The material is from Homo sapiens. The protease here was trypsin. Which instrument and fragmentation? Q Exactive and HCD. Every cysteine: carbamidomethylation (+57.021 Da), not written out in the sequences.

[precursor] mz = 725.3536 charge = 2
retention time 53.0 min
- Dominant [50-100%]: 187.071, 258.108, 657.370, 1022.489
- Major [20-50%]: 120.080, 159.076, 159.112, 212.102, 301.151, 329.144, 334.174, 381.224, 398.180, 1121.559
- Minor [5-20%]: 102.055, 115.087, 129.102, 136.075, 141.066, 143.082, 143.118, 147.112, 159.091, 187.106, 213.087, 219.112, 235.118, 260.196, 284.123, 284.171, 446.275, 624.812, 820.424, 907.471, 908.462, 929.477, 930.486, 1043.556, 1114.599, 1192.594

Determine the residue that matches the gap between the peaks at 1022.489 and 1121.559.
Gap: 99.070 | Match: valine (V) | Residue mass: 99.068

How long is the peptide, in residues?
Number of residues: 13.

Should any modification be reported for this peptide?
The answer is no.

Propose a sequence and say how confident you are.
GEAAVDSYPNWLK
Confidence: confident, 99%

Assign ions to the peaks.
258.11: b3
187.07: b2
657.37: y5
1022.49: y8
398.18: int PNW
329.14: b4
212.10: int PN
1121.56: y9
159.08: a2
301.15: a4
907.47: y7
147.11: y1
446.28: y3
129.10: y1-H2O
136.08: imm. Y
102.06: imm. E
1192.59: y10
260.20: y2
143.08: int AA
159.09: imm. W
115.09: int AA-CO

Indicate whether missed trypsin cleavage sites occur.
No missed sites.

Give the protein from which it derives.
Extracellular serine/threonine protein kinase FAM20C (FAM20C, Q8IXL6), residues 216 to 228.

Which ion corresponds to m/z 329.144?
Ion b4 is the peak at m/z 329.144: the first 4 residues (GEAA), charge 1+.

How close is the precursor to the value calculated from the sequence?
A theoretical m/z of 725.3541 puts the error at -0.7 ppm.